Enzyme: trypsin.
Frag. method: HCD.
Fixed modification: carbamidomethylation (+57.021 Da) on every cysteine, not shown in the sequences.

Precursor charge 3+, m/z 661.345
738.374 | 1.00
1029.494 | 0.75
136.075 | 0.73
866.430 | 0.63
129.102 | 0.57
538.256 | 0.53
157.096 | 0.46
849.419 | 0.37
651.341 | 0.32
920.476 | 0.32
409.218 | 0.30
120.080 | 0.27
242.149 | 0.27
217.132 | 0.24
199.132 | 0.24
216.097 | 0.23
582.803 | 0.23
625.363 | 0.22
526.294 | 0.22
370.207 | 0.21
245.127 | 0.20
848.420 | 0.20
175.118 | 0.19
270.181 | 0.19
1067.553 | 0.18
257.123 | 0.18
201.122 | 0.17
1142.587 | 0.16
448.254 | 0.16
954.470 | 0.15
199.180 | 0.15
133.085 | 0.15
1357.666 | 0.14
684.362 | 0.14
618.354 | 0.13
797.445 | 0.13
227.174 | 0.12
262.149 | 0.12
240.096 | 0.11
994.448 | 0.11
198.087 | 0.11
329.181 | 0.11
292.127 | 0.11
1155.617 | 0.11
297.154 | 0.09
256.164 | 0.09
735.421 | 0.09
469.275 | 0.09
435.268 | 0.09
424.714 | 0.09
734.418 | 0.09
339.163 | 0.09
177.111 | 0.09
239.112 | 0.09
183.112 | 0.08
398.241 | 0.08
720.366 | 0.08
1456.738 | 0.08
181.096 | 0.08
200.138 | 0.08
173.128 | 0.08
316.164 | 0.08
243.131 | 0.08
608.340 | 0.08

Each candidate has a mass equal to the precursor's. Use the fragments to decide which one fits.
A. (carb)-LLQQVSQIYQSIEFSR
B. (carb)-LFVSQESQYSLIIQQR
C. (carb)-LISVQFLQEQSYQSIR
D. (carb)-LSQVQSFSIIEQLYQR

A; (carb)-LLQQVSQIYQSIEFSR. Matched b and y ions by option: 16 for A, 2 for B, 3 for C and 2 for D.

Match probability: 99%
Peak annotations: immonium F = 120.08, a_1 = 129.10, immonium Y = 136.08, b_1 = 157.10, int SI-CO = 173.13, y_1 = 175.12, int SI-H2O = 183.11, int SQ-H2O = 198.09, int SI = 201.12, int SQ = 216.10, int LQ = 242.15, int IE = 243.13, y_2-NH3 = 245.13, int QQ = 257.12, y_2 = 262.15, b_2 = 270.18, int YQ = 292.13, int SQI = 329.18, int LQQ = 370.21, b_3 = 398.24, y_3 = 409.22, y_7-H2O++ = 424.71, int LQQV = 469.28, b_4 = 526.29, y_4 = 538.26, b_5-NH3 = 608.34, b_5 = 625.36, y_5 = 651.34, y_6-H2O = 720.37, y_6 = 738.37, y_7-H2O = 848.42, y_7 = 866.43, y_8 = 1029.49, y_9 = 1142.59, y_11 = 1357.67, y_12 = 1456.74